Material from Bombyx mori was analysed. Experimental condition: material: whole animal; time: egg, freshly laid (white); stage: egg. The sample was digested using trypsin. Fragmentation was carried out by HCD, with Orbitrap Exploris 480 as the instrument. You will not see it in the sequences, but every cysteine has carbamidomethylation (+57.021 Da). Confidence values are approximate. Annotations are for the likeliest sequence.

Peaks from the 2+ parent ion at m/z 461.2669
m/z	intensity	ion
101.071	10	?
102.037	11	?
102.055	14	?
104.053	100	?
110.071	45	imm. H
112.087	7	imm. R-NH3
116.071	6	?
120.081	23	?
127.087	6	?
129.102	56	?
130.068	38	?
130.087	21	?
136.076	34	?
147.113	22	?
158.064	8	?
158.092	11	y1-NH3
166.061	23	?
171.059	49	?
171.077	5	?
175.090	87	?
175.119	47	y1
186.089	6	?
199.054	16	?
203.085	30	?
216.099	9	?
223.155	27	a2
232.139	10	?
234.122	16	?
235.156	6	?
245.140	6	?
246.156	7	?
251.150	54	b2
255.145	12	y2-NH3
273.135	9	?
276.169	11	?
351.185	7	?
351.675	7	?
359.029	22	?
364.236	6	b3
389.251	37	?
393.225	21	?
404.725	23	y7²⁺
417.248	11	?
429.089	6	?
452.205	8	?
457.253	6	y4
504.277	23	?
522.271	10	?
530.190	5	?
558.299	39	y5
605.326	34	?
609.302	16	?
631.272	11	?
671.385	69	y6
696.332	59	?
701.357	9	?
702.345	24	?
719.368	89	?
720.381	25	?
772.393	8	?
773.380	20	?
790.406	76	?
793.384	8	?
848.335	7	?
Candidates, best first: {"LHITNAPR": "99%"}
Modified residues: none | Formula: C40H68N14O11 | Theoretical neutral mass: 920.5192 Da | Error: +0.1 ppm | Matched intensity: 23% | Backbone bonds with an ion: 5 of 7 | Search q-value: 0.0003 | From protein: DNA/RNA non-specific endonuclease domain-containing protein (A0A8R1WHH6) | Residues: 153-160 | Organism: Bombyx mori | Residues whose order the peaks leave open: N5-P7
Apparently also in the isolation window: MANTDLTR, 2+, precursor 461.23. Ions: 203.085 = b2; 276.169 = y2; 389.251 = y3; 504.277 = y4; 605.326 = y5; 719.368 = y6; 790.406 = y7